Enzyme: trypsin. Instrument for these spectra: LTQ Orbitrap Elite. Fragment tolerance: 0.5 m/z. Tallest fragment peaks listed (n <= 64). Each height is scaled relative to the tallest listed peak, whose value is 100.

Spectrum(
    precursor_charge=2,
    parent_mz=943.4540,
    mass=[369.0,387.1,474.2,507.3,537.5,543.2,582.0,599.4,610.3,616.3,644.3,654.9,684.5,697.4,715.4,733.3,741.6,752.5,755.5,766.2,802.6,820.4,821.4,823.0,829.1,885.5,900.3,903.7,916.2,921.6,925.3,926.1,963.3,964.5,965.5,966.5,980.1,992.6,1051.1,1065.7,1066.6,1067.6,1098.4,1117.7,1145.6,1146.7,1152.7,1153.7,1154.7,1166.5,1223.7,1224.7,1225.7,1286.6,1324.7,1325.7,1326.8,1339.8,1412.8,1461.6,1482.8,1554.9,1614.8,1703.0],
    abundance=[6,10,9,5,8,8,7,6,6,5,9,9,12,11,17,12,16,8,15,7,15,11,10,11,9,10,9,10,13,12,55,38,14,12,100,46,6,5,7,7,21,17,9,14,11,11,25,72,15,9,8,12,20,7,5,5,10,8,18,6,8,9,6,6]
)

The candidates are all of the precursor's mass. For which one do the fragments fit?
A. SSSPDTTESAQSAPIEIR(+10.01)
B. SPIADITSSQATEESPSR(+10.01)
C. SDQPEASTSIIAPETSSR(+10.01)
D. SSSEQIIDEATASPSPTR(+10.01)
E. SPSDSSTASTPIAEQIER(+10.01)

Final answer: E, SPSDSSTASTPIAEQIER(+10.01). A count of matched b and y ions gives 4 for A, 4 for B, 4 for C, 2 for D and 15 for E.

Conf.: 0.99
Fragment annotation:
684.5: y5
755.5: y6 +A
965.5: y8 +PI
1066.6: y9 +T
1153.7: y10 +S
1224.7: y11 +A
1412.8: y13 +ST
1614.8: y15 +DS
900.3: y17^2 +PS
387.1: b4
474.2: b5 +S
733.3: b8 +STA
820.4: b9 +S
921.6: b10 +T
537.5: y4-H2O
1482.8: y14-NH3
741.6: y14-H2O^2
543.2: b6-H2O
644.3: b7-H2O
715.4: b8-H2O
966.5: y8 13C
1067.6: y9 13C
1154.7: y10 13C